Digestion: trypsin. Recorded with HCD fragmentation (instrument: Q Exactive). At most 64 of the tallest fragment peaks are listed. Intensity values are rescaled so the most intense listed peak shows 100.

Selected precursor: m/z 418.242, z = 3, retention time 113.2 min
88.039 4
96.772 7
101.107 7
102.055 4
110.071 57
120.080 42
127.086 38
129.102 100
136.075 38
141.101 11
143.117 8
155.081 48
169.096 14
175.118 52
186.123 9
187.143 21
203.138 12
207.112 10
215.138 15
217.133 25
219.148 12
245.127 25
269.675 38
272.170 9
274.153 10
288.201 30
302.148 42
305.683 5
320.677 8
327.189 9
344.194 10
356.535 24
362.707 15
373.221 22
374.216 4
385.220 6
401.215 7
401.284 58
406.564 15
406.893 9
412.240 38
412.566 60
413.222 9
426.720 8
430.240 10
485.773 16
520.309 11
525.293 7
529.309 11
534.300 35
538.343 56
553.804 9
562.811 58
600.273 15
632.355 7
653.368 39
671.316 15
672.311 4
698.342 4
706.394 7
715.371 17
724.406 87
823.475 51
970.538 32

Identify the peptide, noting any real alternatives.
KGPFVADHLLR
Match confidence: very high, 99%

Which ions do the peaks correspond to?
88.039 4 Imm-D
96.772 7 none
101.107 7 a1
102.055 4 none
110.071 57 Imm-H
120.080 42 Imm-F
127.086 38 int. GP-CO
129.102 100 none
136.075 38 none
141.101 11 none
143.117 8 none
155.081 48 int. GP
169.096 14 b2-NH3
175.118 52 y1
186.123 9 b2
187.143 21 none
203.138 12 none
207.112 10 b4-NH3++
215.138 15 none
217.133 25 int. PF-CO
219.148 12 none
245.127 25 int. PF
269.675 38 y4++
272.170 9 none
274.153 10 none
288.201 30 y2
302.148 42 int. GPF
305.683 5 none
320.677 8 none
327.189 9 y5++
344.194 10 int. PFV
356.535 24 y9+++
362.707 15 y6++
373.221 22 none
374.216 4 none
385.220 6 none
401.215 7 int. GPFV
401.284 58 y3
406.564 15 none
406.893 9 none
412.240 38 y7++
412.566 60 prec-NH3+++
413.222 9 none
426.720 8 b8++
430.240 10 b4
485.773 16 y8++
520.309 11 none
525.293 7 y9-H2O++
529.309 11 b5
534.300 35 y9++
538.343 56 y4
553.804 9 y10-H2O++
562.811 58 y10++
600.273 15 none
632.355 7 none
653.368 39 y5
671.316 15 none
672.311 4 none
698.342 4 b7-NH3
706.394 7 y6-H2O
715.371 17 b7
724.406 87 y6
823.475 51 y7
970.538 32 y8